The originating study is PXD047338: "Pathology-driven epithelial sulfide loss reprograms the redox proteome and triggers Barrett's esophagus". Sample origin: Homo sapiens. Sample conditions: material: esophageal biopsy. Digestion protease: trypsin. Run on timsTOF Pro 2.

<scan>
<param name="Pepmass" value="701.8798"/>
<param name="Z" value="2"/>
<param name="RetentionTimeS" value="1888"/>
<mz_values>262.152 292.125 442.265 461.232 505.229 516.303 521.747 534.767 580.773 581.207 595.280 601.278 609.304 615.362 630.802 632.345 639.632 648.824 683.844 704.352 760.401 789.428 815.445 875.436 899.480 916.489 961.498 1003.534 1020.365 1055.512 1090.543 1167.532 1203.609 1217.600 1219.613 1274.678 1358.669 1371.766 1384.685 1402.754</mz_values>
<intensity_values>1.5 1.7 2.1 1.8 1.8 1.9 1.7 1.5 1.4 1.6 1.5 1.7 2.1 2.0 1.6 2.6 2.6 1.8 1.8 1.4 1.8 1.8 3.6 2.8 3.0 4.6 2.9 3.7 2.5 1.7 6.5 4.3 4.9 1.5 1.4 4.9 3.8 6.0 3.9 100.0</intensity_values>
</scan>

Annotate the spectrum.
615.362 [y5], 815.445 [y7], 916.489 [y8], 1003.534 [y9], 1090.543 [y10], 1274.678 [y12], 899.480 [y8-NH3]

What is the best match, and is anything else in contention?
KAISSTEAVLNNR (firm, 99%)